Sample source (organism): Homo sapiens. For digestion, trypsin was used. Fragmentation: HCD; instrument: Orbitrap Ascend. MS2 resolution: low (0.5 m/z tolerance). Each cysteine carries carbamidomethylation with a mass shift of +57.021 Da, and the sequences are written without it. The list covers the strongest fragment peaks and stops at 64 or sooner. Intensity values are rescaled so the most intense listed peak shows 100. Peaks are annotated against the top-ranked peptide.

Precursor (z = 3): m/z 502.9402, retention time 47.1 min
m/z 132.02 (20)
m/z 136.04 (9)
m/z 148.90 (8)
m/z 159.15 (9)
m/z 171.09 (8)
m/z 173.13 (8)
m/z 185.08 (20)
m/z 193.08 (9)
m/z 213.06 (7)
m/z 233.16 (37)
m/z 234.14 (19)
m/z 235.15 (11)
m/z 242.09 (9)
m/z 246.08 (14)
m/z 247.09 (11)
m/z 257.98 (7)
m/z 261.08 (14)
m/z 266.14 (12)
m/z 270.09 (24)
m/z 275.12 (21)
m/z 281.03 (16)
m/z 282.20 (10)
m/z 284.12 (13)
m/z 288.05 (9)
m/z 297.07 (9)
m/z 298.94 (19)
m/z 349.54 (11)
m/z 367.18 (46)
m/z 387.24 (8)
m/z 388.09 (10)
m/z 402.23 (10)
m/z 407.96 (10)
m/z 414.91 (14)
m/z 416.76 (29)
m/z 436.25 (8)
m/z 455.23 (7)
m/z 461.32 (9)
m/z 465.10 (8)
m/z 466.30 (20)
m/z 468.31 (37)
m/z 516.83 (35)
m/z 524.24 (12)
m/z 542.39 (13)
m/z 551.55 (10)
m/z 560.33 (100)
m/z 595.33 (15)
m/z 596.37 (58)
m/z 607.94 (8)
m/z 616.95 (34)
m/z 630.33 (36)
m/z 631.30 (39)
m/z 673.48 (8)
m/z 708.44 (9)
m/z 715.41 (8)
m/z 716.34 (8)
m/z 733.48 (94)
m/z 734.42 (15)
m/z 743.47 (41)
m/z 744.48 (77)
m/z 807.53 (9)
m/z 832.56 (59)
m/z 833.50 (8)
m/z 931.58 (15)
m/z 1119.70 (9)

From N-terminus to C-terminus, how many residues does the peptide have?
The peptide is 13 residues long.

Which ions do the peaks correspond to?
185.08 -> y1, 257.98 -> b2-NH3, 275.12 -> b2, 298.94 -> y5++, 367.18 -> y6++, 388.09 -> b3, 416.76 -> y7++, 465.10 -> y12+++, 466.30 -> y8++, 468.31 -> y4, 516.83 -> y9++, 560.33 -> y10++, 596.37 -> y5, 607.94 -> y11-H2O++, 616.95 -> y11++, 715.41 -> y6-H2O, 716.34 -> y6-NH3, 733.48 -> y6, 734.42 -> y6 13C, 832.56 -> y7, 833.50 -> y7 13C, 931.58 -> y8, 1119.70 -> y10

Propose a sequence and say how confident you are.
NCISTVVHQGLIR[+10.0083] (0.99)

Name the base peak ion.
m/z 560.33 is labelled y10++, which refers to the last 10 residues (STVVHQGLIR), charge 2+.

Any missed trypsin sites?
There are none.